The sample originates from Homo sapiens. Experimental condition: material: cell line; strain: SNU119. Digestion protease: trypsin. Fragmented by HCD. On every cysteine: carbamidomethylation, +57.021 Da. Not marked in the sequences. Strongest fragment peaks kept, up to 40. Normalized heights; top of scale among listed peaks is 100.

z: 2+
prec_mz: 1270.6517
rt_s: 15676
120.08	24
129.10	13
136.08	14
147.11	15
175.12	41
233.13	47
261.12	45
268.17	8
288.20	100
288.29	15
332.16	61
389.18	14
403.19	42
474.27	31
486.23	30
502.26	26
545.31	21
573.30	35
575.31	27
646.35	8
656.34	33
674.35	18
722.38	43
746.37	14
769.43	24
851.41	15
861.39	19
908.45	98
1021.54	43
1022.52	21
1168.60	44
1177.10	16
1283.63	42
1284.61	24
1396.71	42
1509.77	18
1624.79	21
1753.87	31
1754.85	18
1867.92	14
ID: GLPYAATIEDILDFLGEFATDIR 0.98
Chemical formula: C117H178N26O37 | Error: +1.7 ppm | Bonds covered: 14 of 22 | Protein: Epithelial splicing regulatory protein 1 (ESRP1, Q6NXG1) | Position in protein: 451-473 | Taxon: Homo sapiens | Stretches of unproven order: G1-P3, Y4-A5, E9-I11, G16-E17, A19-D21
Peak identities: immonium F 120.08; immonium Y 136.08; y1 175.12; internal PY-CO 233.13; internal PY 261.12; b3 268.17; y2 288.20; internal PYA 332.16; a5 474.27; b5 502.26; a6 545.31; b6 573.30; y5 575.31; b7-H2O 656.34; b7 674.35; y6 722.38; y8 908.45; y9 1021.54; y10 1168.60; y11 1283.63; y12 1396.71; y15 1753.87